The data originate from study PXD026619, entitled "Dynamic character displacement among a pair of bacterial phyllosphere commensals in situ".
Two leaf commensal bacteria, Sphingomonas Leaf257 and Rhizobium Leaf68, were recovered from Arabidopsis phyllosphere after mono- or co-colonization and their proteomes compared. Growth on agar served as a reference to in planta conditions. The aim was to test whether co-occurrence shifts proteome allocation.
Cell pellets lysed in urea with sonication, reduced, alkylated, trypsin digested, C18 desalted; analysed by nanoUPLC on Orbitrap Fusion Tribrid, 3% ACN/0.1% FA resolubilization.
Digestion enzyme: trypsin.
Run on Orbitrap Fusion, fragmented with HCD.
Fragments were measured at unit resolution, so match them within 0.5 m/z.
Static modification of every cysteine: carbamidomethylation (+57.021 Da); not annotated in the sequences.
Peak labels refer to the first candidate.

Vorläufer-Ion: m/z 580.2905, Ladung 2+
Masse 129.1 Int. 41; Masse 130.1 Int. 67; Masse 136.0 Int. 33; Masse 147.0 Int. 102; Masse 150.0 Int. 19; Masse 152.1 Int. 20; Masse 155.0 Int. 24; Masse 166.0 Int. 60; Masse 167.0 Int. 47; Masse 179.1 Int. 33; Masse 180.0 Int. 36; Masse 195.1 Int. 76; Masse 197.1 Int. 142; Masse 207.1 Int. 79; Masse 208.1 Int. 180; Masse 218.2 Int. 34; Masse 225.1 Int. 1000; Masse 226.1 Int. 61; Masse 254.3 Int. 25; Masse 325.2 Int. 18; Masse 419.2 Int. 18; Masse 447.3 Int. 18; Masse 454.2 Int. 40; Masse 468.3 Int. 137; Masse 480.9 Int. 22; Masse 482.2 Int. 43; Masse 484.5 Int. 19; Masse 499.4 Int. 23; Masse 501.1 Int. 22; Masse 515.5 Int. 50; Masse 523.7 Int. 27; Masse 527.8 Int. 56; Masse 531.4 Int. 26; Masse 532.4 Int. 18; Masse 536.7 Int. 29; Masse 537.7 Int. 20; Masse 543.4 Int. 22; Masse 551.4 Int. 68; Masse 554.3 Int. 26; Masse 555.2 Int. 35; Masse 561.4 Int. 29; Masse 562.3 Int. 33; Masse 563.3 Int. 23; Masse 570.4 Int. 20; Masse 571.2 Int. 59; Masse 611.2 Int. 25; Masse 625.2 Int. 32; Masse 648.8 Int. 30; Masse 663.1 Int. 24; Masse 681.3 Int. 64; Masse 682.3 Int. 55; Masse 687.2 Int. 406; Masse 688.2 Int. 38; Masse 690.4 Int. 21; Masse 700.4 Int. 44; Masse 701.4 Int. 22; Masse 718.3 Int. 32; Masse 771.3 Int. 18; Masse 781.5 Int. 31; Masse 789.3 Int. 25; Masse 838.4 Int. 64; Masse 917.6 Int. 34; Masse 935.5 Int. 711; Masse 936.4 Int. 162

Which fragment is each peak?
- y1-18, 129.1
- y1-17, 130.1
- Imm-Y, 136.0
- y1, 147.0
- a2, 197.1
- b2-18, 207.1
- b2-17, 208.1
- y2, 218.2
- b2, 225.1
- y9^2+, 468.3
- y4, 482.2
- y5, 611.2
- y7, 781.5
- y8, 838.4
- y9, 935.5
- y9 13C, 936.4

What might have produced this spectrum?
SHPGVAETYAK (very strong, 99%)